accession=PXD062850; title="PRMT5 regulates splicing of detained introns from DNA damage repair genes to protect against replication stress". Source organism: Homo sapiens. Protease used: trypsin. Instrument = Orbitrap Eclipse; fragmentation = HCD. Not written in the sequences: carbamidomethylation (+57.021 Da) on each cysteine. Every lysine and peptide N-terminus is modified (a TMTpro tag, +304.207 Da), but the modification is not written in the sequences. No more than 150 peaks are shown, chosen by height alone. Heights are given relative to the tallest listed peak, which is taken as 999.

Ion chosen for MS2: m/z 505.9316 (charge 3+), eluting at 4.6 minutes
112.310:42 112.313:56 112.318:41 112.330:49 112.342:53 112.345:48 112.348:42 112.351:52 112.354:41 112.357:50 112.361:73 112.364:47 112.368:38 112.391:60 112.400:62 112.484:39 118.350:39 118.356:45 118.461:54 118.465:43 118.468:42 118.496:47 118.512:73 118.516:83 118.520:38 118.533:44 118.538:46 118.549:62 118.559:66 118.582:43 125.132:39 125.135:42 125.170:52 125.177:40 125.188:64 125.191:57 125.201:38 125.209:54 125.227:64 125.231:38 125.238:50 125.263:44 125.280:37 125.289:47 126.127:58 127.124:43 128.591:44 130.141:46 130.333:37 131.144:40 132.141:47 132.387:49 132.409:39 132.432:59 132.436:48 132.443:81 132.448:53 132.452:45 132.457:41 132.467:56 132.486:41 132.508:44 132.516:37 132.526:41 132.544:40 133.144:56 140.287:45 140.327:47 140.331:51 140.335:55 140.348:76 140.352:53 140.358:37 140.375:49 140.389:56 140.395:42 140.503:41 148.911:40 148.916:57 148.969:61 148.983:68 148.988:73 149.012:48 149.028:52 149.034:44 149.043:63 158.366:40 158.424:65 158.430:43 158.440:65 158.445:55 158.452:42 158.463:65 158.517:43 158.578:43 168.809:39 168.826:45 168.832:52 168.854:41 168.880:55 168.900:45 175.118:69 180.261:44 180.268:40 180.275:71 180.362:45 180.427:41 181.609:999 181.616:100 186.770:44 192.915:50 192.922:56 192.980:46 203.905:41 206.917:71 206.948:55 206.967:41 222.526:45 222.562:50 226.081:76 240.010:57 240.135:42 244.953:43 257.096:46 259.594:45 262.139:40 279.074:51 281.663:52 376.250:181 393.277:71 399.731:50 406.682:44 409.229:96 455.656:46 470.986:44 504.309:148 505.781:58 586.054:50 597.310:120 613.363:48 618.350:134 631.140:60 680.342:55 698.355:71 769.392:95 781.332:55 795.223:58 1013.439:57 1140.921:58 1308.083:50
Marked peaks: 376.250 = b1 | 504.309 = b2 | 618.350 = b3 | 597.310 = y5 | 409.229 = y3 | 769.392 = y7 | 698.355 = y6 | 175.118 = y1 | 126.127 = reporter ion | 133.144 = reporter ion | 680.342 = y6-H2O | 132.141 = reporter ion | 130.141 = reporter ion | 127.124 = reporter ion | 131.144 = reporter ion
Peptide call: AQNEATSTPHR
Confidence: 90%
Modifications: only the fixed ones | Molecular formula: C56[13C]7H103N19[15N]2O22 | Calculated mass: 1514.7762 Da | Mass error: -2.1 ppm | Explained intensity: 14% | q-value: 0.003 | Species: Homo sapiens | Observed mass: 1514.773 Da